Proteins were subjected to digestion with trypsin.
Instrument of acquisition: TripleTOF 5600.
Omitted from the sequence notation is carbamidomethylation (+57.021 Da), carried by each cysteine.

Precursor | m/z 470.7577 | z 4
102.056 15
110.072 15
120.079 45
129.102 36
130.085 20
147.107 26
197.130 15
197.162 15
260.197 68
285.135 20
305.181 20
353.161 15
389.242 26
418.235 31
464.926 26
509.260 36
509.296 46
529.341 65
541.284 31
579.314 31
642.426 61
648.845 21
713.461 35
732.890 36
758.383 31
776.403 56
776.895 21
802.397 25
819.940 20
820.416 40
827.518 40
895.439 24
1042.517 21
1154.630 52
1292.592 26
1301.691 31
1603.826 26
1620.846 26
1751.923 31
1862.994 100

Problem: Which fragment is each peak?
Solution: 260.197 -> y_2 +LK; 389.242 -> y_3 +E; 509.296 -> y_8^2; 1154.630 -> y_9 +H; 1301.691 -> y_10 +F; 732.890 -> y_11^2 +Y; 776.403 -> y_12^2 +S; 1751.923 -> y_14 +LS; 579.314 -> b_5; 1620.846 -> b_13; 129.102 -> y_1-H2O; 130.085 -> y_1-NH3; 802.397 -> b_13-NH3^2; 102.056 -> imm(E); 110.072 -> imm(H); 120.079 -> imm(F)

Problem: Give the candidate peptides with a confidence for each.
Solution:
  KLSSYFHFREPVELK	99%

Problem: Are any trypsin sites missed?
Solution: missed=2; after K1 and R9.

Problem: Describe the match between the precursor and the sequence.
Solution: A theoretical m/z of 470.7571 puts the error at +1.3 ppm.

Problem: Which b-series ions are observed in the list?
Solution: b5 and b13.